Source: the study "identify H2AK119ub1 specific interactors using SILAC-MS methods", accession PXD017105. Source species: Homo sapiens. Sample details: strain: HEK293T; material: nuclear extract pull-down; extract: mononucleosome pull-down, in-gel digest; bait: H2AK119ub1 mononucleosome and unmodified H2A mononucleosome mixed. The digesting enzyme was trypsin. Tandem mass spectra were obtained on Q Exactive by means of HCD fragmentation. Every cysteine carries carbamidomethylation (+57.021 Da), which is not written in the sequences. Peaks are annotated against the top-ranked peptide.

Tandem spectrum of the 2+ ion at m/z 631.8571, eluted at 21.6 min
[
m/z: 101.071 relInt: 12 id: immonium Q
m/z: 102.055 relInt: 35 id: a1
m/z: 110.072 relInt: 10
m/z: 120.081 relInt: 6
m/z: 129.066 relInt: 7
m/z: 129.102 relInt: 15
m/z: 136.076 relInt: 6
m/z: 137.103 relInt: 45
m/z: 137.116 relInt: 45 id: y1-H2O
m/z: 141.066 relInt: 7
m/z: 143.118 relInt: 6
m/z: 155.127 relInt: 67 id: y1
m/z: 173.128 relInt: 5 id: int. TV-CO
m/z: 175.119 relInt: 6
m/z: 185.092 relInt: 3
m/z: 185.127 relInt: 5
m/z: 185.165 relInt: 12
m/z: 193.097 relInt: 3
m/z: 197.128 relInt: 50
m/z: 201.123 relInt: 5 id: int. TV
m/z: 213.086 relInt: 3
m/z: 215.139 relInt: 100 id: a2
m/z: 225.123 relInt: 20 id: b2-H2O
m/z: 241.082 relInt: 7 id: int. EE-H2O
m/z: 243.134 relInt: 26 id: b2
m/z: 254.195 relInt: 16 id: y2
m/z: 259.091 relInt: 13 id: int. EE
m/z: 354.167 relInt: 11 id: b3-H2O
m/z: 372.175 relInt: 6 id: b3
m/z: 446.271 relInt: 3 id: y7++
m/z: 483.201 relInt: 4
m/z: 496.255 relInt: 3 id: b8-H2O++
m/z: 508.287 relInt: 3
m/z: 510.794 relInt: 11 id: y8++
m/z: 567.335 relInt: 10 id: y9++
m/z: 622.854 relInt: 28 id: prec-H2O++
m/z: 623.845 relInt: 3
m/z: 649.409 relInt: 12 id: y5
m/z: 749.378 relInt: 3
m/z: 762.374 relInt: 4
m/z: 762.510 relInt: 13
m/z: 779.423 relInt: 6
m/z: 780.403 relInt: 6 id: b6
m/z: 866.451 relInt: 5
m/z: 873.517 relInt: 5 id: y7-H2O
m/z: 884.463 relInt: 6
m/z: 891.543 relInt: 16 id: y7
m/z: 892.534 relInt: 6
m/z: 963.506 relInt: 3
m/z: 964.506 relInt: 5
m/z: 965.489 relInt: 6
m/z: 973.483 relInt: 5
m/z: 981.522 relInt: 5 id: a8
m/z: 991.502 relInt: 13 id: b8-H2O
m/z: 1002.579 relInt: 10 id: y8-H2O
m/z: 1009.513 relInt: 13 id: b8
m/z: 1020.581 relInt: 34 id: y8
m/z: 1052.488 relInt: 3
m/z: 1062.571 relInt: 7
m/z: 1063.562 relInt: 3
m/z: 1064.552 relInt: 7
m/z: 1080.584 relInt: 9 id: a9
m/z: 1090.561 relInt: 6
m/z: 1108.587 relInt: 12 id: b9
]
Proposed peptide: ELEELR(+10)QTVK(+8)
Match probability: 0.99
Other candidates: n/a
PTMs: a heavy SILAC label on R6 and a heavy SILAC label on K10 | Monoisotopic mass: 1261.6997 Da | Precursor error: -0.0 ppm | Species: Homo sapiens